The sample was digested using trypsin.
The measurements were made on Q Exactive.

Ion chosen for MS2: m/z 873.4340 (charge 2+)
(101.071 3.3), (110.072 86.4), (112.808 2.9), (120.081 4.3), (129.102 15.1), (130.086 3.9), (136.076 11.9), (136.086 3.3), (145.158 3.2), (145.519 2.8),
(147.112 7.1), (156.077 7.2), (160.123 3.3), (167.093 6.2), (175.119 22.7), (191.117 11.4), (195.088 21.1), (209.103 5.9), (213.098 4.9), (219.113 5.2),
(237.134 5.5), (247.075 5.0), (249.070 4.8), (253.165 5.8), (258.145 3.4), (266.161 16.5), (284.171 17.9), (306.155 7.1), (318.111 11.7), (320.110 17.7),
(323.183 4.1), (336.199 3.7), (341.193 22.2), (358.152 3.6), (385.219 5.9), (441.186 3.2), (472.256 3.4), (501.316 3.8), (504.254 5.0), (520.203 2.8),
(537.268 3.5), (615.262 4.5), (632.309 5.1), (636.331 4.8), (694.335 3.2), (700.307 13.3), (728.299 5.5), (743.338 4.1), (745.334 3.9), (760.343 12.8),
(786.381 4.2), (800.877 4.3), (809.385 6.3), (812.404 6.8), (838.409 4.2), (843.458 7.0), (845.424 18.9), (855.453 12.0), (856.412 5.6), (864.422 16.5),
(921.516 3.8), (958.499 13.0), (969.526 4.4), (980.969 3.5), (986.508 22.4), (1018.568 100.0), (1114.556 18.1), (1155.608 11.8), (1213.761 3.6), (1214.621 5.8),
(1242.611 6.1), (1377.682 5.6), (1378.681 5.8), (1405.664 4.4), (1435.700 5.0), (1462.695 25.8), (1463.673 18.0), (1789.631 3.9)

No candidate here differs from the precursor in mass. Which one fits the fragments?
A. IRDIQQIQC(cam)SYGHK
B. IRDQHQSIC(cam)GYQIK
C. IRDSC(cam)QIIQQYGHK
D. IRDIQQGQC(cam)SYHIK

IRDSC(cam)QIIQQYGHK, candidate C.

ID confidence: 90%
Ion assignments: immonium Q = 101.071, immonium H = 110.072, y1-18 = 129.102, y1-17 = 130.086, immonium Y = 136.076, y1 = 147.112, b2-17 = 253.165, y2-18 = 266.161, y2 = 284.171, y3-18 = 323.183, y3 = 341.193, YGH internal = 358.152, b3 = 385.219, b4 = 472.256, y4 = 504.254, b5-17 = 615.262, y5 = 632.309, b11-18(2+) = 694.335, y6-17 = 743.338, b6 = 760.343, b7-17 = 856.412, precursor-18(2+) = 864.422, y8-17 = 969.526, b8 = 986.508, b9 = 1114.556, a10 = 1214.621, b10 = 1242.611, a11 = 1377.682, a11 13C = 1378.681, b11 = 1405.664, b12 = 1462.695